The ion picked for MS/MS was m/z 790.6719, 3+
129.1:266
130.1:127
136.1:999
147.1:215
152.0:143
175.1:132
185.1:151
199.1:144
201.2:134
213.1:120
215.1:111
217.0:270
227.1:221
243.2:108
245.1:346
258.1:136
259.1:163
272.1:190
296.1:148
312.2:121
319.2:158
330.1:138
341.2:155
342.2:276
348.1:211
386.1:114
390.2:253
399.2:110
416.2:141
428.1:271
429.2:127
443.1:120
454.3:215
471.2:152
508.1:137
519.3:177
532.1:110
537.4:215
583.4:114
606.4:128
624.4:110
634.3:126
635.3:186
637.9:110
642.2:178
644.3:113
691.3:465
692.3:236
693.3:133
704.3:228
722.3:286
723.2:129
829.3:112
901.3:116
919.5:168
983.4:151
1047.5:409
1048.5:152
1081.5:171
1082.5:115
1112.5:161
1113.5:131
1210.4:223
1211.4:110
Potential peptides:
1. RDS(ph)LTSPEDELGAEVGDEAGDK - highly likely
Modified residues: phosphorylation on S3
Calculated monoisotopic mass: 2368.9908 Da
Precursor mass error: +1.3 ppm
Matched intensity: 41%
Bond coverage: 11 of 21
Protein's organism: Mus musculus
Measured neutral mass: 2368.994 Da
Labelled peaks:
129.1:266 a1 or y1-H2O
130.1:127 unassigned
136.1:999 unassigned
147.1:215 y1
152.0:143 unassigned
175.1:132 unassigned
185.1:151 unassigned
199.1:144 unassigned
201.2:134 unassigned
213.1:120 unassigned
215.1:111 unassigned
217.0:270 unassigned
227.1:221 unassigned
243.2:108 unassigned
245.1:346 y2-NH3
258.1:136 unassigned
259.1:163 unassigned
272.1:190 b2
296.1:148 unassigned
312.2:121 unassigned
319.2:158 y3
330.1:138 unassigned
341.2:155 b3-H3PO4
342.2:276 unassigned
348.1:211 unassigned
386.1:114 unassigned
390.2:253 y4
399.2:110 unassigned
416.2:141 unassigned
428.1:271 unassigned
429.2:127 unassigned
443.1:120 unassigned
454.3:215 b4-H3PO4
471.2:152 unassigned
508.1:137 unassigned
519.3:177 y5
532.1:110 unassigned
537.4:215 unassigned
583.4:114 unassigned
606.4:128 unassigned
624.4:110 unassigned
634.3:126 y6
635.3:186 unassigned
637.9:110 unassigned
642.2:178 unassigned
644.3:113 unassigned
691.3:465 y7
692.3:236 y7 isotope
693.3:133 unassigned
704.3:228 unassigned
722.3:286 b6-H2O
723.2:129 b6-H2O isotope
829.3:112 unassigned
901.3:116 unassigned
919.5:168 y9
983.4:151 b9-H3PO4
1047.5:409 y11
1048.5:152 y11 isotope
1081.5:171 b9
1082.5:115 b9 isotope
1112.5:161 b10-H3PO4 or b21++
1113.5:131 unassigned
1210.4:223 b10
1211.4:110 b10 isotope

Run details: The sample is from Mus musculus. Acquisition was done on Orbitrap Fusion Lumos. Fragment m/z values are accurate only to about 0.5.